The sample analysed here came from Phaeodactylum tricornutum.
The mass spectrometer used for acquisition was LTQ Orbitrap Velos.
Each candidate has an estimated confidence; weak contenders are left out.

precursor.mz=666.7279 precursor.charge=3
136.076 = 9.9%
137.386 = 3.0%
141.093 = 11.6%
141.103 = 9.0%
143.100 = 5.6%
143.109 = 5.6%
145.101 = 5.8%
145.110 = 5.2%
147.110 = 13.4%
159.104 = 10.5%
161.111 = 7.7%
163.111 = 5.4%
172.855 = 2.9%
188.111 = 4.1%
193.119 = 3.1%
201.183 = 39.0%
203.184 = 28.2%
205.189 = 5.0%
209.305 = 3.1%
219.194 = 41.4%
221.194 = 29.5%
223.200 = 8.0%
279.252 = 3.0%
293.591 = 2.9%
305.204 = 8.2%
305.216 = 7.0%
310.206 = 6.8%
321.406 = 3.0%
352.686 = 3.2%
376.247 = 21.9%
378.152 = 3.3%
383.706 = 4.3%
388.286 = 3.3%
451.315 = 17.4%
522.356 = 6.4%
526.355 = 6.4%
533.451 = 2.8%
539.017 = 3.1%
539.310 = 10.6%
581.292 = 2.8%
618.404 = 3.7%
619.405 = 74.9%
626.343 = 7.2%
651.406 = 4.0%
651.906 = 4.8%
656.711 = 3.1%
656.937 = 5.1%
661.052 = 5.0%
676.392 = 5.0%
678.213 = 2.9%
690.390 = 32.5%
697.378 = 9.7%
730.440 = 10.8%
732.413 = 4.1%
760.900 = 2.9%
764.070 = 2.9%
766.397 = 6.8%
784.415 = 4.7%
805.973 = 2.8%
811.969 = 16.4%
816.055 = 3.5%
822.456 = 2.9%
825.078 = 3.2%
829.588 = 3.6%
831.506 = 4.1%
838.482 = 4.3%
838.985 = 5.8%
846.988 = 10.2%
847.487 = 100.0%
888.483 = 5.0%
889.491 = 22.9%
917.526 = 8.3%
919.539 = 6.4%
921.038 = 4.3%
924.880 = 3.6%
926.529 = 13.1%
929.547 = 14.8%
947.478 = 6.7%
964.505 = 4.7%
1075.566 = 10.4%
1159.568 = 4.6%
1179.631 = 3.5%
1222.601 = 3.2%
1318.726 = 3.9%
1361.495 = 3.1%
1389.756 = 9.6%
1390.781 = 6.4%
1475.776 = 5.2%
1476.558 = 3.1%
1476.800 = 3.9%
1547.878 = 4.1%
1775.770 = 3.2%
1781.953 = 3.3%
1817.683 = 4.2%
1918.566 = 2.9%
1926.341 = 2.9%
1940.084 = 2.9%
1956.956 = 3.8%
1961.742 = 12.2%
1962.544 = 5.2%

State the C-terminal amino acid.
Lysine, i.e. K.

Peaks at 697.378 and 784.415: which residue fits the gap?
The step is 87.037; serine (S) has residue mass 87.032 and matches it.

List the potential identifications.
  (+304.21)-AYSASYK(+304.21)PAK(+304.21) (0.99)

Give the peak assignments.
136.076 is Imm-Y | 305.216 is intact tag | 310.206 is y3(2+) | 376.247 is b1 | 451.315 is y1 | 522.356 is y2 | 526.355 is y4(2+) | 539.310 is b2 | 619.405 is y3 | 626.343 is b3 | 651.406 is y6(2+) | 651.906 is y6(2+) M+1 | 661.052 is p-NH3(3+) | 690.390 is b7(2+) | 697.378 is b4 | 730.440 is y8(2+) | 766.397 is b5-H2O | 784.415 is b5 | 811.969 is y9(2+) | 947.478 is b6 | 1476.800 is b8 | 1547.878 is b9

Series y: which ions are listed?
y1, y2, y3, y4, y6, y8 and y9.